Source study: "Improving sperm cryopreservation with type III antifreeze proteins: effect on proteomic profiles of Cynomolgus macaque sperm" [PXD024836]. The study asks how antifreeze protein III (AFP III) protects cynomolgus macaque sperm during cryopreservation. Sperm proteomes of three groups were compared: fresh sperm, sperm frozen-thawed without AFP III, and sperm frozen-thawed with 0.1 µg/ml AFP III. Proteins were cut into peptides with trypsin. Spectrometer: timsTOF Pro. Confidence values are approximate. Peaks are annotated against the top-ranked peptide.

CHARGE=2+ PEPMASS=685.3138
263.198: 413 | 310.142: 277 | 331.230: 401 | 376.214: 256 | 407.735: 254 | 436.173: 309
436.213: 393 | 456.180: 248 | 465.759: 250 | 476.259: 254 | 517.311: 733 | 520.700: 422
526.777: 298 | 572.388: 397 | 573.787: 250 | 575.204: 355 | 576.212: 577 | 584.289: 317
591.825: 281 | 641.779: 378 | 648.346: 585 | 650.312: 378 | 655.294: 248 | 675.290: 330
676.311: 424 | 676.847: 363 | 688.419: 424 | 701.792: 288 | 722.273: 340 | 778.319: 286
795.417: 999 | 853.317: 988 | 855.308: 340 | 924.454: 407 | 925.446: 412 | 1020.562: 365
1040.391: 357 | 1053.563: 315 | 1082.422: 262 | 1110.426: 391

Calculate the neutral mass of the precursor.
The expression (m/z − 1.00728) × 2 evaluates to 1368.613 Da.

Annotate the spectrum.
331.230  y3
517.311  y4
526.777  y8^2
575.204  b4
584.289  y9^2
648.346  y5
676.311  precursor-H2O^2
722.273  b5
795.417  y6
853.317  b6
924.454  y7
1110.426  b8

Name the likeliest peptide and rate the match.
(+42.01)-C(+57.02)DKEFMWALK
Assignment confidence: confident

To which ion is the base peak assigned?
m/z 795.417 is labelled y6, which refers to the last 6 residues (FMWALK), charge 1+.

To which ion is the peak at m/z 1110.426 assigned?
The m/z 1110.426 peak is b8, meaning the first 8 residues (CDKEFMWA), charge 1+.